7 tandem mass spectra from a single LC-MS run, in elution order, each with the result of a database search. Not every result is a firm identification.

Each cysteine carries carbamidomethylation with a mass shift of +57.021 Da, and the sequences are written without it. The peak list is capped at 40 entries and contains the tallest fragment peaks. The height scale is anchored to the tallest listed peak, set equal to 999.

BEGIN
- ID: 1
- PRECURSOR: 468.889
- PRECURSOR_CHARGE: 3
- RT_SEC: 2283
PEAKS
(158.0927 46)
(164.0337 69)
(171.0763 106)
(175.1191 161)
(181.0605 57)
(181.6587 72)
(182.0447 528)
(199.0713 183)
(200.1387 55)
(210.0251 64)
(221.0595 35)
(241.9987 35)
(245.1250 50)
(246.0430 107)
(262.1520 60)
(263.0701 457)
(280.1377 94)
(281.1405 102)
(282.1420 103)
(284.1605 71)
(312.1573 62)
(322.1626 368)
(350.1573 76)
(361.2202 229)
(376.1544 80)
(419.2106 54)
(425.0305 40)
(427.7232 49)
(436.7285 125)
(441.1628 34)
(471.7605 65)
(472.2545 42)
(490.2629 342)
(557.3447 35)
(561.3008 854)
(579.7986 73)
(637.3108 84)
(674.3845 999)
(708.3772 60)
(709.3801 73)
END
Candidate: MDTDNDRPTLAR
Reliability: 0.85
Labelled peaks: [(175.12, "y1"), (637.31, "y11^2"), (579.80, "y10^2"), (471.76, "y8^2"), (158.09, "y1-NH3"), (557.34, "y5")]
Further peaks fit a co-eluting peptide: DM[Oxidation]LAEVSR (2+), giving y2 262.15, b2 263.07, y3 361.22, b3 376.15, y4 490.26, y5 561.30, y6 674.38

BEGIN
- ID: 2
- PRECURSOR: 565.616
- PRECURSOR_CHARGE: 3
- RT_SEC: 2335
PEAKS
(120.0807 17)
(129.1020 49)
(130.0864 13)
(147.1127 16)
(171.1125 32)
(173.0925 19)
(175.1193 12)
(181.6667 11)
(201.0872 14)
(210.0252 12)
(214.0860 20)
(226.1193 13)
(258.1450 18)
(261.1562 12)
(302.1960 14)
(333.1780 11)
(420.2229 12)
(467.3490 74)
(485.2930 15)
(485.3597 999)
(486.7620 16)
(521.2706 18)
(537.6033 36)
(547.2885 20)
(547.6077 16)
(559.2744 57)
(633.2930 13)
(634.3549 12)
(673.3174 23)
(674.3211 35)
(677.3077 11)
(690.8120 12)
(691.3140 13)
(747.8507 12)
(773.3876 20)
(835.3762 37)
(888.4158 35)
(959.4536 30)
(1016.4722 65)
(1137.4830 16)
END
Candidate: QPGEDPVARPMPAMAK
Reliability: 0.60
Labelled peaks: [(129.10, "y1-H2O"), (486.76, "y9^2"), (147.11, "y1"), (130.09, "y1-NH3"), (226.12, "b2"), (420.22, "y4")]

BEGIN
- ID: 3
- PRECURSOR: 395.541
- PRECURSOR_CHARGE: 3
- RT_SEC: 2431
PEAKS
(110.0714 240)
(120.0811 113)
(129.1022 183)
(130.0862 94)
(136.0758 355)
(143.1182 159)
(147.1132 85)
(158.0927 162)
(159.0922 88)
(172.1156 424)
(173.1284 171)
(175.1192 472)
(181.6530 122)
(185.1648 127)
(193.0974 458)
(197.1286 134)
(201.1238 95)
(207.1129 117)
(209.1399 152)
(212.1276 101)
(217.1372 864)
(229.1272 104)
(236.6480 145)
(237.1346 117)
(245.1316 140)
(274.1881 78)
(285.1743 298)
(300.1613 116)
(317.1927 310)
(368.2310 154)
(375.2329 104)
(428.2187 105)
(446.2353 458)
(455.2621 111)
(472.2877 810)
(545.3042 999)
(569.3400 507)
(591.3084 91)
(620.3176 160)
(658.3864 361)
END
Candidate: unassigned

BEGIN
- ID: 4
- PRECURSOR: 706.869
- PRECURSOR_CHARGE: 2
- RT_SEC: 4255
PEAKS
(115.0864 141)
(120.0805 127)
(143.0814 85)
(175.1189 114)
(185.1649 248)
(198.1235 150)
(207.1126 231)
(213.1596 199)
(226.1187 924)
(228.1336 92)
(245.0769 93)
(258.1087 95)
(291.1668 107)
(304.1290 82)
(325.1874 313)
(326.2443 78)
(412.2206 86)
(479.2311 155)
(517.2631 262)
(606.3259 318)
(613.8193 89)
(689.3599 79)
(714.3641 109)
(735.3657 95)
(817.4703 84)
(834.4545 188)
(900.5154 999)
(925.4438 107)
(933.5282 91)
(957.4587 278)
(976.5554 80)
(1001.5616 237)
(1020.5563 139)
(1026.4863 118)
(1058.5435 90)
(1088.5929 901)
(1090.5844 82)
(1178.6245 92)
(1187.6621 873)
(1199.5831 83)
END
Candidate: SFSASVSGTELTVK
Reliability: 0.85
Labelled peaks: [(207.11, "a2"), (834.45, "y8"), (1020.56, "y10"), (120.08, "imm. F"), (1178.62, "y12"), (933.53, "y9"), (304.13, "b3-H2O")]
Further peaks fit a co-eluting peptide: IVLEPDDIPESGK (2+), giving b2 213.16, y3 291.17, b3 326.24, y5 517.26, y9 957.46, y11 1199.58

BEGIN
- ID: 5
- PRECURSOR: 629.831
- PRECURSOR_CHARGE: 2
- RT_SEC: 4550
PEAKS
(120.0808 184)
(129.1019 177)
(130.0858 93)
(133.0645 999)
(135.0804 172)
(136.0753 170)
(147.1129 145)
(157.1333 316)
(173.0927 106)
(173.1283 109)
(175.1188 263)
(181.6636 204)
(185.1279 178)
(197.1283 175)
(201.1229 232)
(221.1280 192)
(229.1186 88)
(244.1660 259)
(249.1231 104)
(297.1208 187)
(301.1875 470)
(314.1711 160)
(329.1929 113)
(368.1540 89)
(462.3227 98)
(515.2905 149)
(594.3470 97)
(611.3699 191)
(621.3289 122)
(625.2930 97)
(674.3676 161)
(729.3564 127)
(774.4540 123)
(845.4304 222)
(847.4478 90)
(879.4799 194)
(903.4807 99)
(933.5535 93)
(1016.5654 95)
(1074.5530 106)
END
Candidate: unidentified

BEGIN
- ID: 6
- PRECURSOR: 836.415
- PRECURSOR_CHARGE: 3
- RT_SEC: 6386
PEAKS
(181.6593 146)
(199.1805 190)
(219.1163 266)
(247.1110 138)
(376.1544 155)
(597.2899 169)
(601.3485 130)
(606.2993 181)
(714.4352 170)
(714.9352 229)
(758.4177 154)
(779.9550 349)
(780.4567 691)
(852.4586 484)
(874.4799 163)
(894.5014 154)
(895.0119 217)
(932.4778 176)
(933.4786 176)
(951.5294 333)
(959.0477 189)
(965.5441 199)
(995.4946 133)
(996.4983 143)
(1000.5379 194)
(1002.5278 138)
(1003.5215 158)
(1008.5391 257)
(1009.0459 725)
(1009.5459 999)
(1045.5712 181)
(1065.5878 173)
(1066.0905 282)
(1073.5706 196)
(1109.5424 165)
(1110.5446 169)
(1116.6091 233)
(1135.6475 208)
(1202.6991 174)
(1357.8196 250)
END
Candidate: unknown

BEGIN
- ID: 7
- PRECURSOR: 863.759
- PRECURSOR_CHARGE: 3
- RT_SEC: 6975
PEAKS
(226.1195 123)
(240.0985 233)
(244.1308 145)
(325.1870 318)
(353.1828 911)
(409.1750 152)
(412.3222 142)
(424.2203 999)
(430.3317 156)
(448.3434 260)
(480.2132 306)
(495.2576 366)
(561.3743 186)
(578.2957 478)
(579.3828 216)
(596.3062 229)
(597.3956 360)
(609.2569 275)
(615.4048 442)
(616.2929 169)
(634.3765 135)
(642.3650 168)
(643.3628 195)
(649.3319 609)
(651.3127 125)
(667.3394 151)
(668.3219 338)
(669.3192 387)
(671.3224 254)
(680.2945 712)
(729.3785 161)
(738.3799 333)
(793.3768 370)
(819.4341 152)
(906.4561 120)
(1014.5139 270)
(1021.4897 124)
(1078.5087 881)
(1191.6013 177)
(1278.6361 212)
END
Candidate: no peptide assigned

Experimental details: The biological source of the sample is Mycobacterium tuberculosis H37Rv. For digestion, trypsin was used. Instrument of acquisition: Orbitrap Eclipse.